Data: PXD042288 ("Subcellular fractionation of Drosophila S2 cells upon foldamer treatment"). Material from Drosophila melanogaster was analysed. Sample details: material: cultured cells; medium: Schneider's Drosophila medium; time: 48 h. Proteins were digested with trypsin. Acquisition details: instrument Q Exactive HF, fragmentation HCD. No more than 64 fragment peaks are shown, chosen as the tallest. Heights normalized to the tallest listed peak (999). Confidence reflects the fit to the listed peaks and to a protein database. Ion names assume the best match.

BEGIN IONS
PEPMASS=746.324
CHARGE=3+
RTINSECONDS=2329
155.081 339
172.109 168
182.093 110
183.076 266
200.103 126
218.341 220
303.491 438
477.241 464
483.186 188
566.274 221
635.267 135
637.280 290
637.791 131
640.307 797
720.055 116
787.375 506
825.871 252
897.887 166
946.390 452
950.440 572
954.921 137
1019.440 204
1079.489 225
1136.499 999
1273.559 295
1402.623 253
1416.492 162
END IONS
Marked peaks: 477.241 y4 | 640.307 y5 | 787.375 y6 | 950.440 y7 | 1079.489 y8 | 1136.499 y9 | 1273.559 y10 | 637.280 y10(2+) | 1402.623 y11 | 825.871 y13(2+) | 897.887 y15(2+) | 954.921 y16(2+) | 1019.440 y17(2+) | 200.103 b2 | 182.093 b2-18 | 183.076 b2-17 | 483.186 b5-17 | 946.390 b9-18 | 635.267 b12-18(2+) | 172.109 a2
Assignment: QAENGSFTEHGEYFYSSQR
Posterior probability: 99%
Modified residues: none | Chemical formula: C97H133N27O35 | Calculated monoisotopic mass: 2235.9457 Da | Backbone bonds with an ion: 12 of 18 | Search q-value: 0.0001